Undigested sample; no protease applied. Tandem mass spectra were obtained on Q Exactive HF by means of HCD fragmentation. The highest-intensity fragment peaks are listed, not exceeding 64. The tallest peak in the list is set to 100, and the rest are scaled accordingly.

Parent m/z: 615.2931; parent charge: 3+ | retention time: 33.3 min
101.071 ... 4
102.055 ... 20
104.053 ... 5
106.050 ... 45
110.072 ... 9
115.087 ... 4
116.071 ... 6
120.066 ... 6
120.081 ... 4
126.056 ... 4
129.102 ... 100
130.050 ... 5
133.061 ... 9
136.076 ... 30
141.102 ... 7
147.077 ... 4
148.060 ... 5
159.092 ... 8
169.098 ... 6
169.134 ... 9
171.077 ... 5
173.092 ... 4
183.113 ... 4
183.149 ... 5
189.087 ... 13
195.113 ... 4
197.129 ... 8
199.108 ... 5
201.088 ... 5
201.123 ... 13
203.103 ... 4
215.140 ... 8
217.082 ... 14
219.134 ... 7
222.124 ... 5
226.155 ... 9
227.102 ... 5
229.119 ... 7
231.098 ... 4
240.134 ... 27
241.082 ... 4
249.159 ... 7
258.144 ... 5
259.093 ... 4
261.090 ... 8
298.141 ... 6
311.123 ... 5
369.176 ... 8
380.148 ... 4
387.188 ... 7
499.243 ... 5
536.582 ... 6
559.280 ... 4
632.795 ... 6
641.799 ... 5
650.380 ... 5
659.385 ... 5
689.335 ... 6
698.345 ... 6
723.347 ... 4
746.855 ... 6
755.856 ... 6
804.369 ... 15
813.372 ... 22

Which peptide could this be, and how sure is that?
EKEKSEYKMEIDDLS (confidence 0.99)

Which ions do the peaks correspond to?
a1 = 102.055, imm. M = 104.053, y1 = 106.050, imm. Y = 136.076, y2-H2O = 201.123, y2 = 219.134, b2-H2O = 240.134, b2 = 258.144, b3-H2O = 369.176, int. SEY = 380.148, b3 = 387.188, b10-H2O++ = 632.795, b10++ = 641.799, b11-H2O++ = 689.335, b11++ = 698.345, b12-H2O++ = 746.855, b12++ = 755.856, b13-H2O++ = 804.369, b13++ = 813.372